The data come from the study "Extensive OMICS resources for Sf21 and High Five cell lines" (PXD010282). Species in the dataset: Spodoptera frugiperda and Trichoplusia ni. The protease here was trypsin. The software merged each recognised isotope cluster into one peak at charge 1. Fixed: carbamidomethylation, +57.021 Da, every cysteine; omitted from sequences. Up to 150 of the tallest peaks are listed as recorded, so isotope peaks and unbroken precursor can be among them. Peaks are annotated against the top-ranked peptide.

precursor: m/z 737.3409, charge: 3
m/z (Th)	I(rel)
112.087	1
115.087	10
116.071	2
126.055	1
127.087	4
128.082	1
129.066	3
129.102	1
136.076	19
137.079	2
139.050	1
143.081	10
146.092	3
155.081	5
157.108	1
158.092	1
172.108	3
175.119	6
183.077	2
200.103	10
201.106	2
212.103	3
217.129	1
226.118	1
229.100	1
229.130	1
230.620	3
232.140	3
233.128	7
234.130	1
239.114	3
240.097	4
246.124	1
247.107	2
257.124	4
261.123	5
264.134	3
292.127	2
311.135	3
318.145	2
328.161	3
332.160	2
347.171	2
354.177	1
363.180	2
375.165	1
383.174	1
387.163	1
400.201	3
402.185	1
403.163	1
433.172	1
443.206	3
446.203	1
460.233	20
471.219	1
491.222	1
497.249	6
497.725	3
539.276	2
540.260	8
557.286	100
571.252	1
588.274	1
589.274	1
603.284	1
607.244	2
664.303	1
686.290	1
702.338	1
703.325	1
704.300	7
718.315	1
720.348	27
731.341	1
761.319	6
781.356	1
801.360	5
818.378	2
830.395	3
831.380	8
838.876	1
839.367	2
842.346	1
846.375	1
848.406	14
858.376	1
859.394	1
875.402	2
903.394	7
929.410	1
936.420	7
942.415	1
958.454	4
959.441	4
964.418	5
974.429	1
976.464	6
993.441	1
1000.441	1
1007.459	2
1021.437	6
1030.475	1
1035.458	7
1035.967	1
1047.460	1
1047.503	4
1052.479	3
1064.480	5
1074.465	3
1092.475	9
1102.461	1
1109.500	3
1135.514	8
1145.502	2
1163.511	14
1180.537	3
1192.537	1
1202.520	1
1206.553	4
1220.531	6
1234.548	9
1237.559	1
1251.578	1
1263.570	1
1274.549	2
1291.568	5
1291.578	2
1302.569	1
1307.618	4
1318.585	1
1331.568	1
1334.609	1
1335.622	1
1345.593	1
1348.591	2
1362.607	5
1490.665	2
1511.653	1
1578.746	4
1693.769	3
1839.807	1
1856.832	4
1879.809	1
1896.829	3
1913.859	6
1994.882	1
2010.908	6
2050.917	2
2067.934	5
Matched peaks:
112.09 immonium R-NH3
115.09 a2
127.09 int(GP-CO)
129.07 int(AG)
136.08 immonium Y
137.08 immonium Y 13C
143.08 b2
155.08 int(GP)
157.11 y1-H2O
158.09 y1-NH3
172.11 a3
175.12 y1
200.10 b3
201.11 int(PM-CO)
212.10 int(GPG)
226.12 int(AGP)
229.10 int(PM)
229.13 int(QQ-CO)
230.62 y4²⁺
232.14 y2
233.13 int(PY-CO)
234.13 int(PY-CO) 13C
257.12 int(QQ)
261.12 int(PY)
264.13 int(QY-CO)
292.13 int(QY)
318.15 int(PGY)
328.16 int(AQQ)
332.16 int(PYA)
354.18 b5
363.18 y3
375.17 int(GPGY)
383.17 int(PPMG)
387.16 int(DRD)
433.17 int(PGYD)
443.21 y4-NH3
460.23 y4
491.22 int(YAQQ)
540.26 y5-NH3
557.29 y5
588.27 int(PYAQQ)
589.27 int(PGYDR)
703.33 y6-NH3
704.30 int(PGYDRD)
720.35 y6
731.34 p-H2O³⁺
781.36 y13-NH3²⁺
831.38 y7-NH3
838.88 y14-NH3²⁺
848.41 y7
875.40 a9
903.39 b9
959.44 y8-NH3
976.46 y8
1000.44 b10
1030.48 y9-NH3
1047.50 y9
1135.51 a11
1145.50 b11-H2O
1163.51 b11
1206.55 a12
1234.55 b12
1307.62 y11
1334.61 a13
1335.62 a13 13C
1362.61 b13
1490.67 b14
1578.75 y13
1693.77 y14
1839.81 y15-NH3
1856.83 y15
1896.83 y16-NH3
1913.86 y16
2010.91 y17
2050.92 y18-NH3
2067.93 y18
Candidates, best first:
1) AAGPGYDRDPYAQQYPPMGR - near certain
PTMs: none | Calculated mass: 2209.0011 Da | Matched intensity: 72% | Species: Spodoptera frugiperda | Stretches of unproven order: R8-D9